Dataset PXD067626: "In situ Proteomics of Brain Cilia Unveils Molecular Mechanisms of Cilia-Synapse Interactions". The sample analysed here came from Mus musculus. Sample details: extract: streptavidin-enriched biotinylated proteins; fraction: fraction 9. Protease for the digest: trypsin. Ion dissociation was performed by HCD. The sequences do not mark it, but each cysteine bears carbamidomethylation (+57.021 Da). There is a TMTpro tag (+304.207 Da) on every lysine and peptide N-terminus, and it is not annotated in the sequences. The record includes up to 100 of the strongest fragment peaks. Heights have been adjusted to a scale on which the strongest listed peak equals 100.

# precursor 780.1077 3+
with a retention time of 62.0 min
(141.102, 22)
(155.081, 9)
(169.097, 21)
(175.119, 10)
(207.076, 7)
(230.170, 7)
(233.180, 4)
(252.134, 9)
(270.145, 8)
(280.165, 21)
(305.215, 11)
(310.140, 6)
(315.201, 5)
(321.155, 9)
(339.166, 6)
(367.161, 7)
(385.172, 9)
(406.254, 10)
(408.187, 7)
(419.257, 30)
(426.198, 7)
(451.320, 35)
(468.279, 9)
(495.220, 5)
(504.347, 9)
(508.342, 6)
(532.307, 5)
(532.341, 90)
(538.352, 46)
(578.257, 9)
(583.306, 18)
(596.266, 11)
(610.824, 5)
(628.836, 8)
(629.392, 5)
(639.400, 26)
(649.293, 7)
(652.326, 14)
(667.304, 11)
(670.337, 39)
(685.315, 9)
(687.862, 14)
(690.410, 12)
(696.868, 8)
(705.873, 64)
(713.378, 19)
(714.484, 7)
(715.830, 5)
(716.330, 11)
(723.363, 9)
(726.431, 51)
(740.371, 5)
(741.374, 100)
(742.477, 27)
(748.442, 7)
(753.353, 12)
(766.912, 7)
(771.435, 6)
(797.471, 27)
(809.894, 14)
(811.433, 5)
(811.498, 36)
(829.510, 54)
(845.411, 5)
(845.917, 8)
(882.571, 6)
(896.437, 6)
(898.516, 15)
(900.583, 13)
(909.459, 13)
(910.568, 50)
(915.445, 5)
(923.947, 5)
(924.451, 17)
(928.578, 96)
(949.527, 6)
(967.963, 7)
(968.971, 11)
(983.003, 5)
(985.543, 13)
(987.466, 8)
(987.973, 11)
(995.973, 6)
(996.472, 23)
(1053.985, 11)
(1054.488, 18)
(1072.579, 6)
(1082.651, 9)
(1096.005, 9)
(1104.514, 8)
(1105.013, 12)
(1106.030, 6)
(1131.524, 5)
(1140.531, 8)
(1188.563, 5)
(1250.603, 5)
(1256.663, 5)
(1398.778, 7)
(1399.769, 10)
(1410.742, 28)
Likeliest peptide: NLPISVPGPSSSTASTSK
Match confidence: 0.99
Modifications: only the fixed ones | Error: -1.0 ppm | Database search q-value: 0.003 | From protein: Serine/threonine-protein phosphatase 4 regulatory subunit 4 (Ppp4r4, Q8C0Y0) | Stretches of unproven order: P7-G8, P9-S10
Peak assignments: b6 = 928.578 | b2 = 532.341 | y12++ = 705.873 | b5 = 829.510 | y4 = 726.431 | b6-H2O = 910.568 | y2 = 538.352 | b5-H2O = 811.498 | y1 = 451.320 | b1 = 419.257 | y12 = 1410.742 | b4 = 742.477 | y5 = 797.471 | y3 = 639.400 | y6 = 898.516 | y7 = 985.543 | a6 = 900.583 | whole tag = 305.215 | a2 = 504.347 | int. PGP = 252.134 | b8 = 1082.651 | int. PG = 155.081 | y10++ = 628.836 | y12-H2O++ = 696.868 | a4 = 714.484 | int. PGPSS = 426.198 | int. PGPS = 339.166 | y8 = 1072.579 | y10 = 1256.663 | b3 = 629.392